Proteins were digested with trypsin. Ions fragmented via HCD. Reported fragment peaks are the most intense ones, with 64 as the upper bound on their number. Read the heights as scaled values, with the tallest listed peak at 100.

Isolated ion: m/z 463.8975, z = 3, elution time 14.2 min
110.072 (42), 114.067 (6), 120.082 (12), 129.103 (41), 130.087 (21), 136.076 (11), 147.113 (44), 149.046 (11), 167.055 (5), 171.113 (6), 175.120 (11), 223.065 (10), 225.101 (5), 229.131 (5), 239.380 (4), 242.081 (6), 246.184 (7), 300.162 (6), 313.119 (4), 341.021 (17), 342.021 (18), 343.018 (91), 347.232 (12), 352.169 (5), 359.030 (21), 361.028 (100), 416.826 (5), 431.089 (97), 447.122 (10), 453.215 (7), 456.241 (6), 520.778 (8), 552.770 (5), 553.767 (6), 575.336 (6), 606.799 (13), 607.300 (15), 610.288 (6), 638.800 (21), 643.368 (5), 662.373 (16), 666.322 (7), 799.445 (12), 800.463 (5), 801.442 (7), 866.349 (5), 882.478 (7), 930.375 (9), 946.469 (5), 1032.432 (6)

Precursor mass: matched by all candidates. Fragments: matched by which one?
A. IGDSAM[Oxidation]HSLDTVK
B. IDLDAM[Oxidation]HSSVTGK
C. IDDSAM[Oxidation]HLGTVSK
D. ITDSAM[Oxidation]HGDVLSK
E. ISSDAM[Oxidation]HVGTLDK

Answer: A (IGDSAM[Oxidation]HSLDTVK).

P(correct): 99%
Fragment annotation: y1 = 147.113, y2 = 246.184, y3 = 347.232, y5 = 575.336, y6 = 662.373, y7 = 799.445, y8 = 946.469, y10 2+ = 552.770, y11 2+ = 610.288, y12 2+ = 638.800, b2 = 171.113, y1-H2O = 129.103, y1-NH3 = 130.087, y10-CH4SO 2+ = 520.778, y12-CH4SO 2+ = 606.799, imm. H = 110.072, y12-CH4SO 2+ isotope = 607.300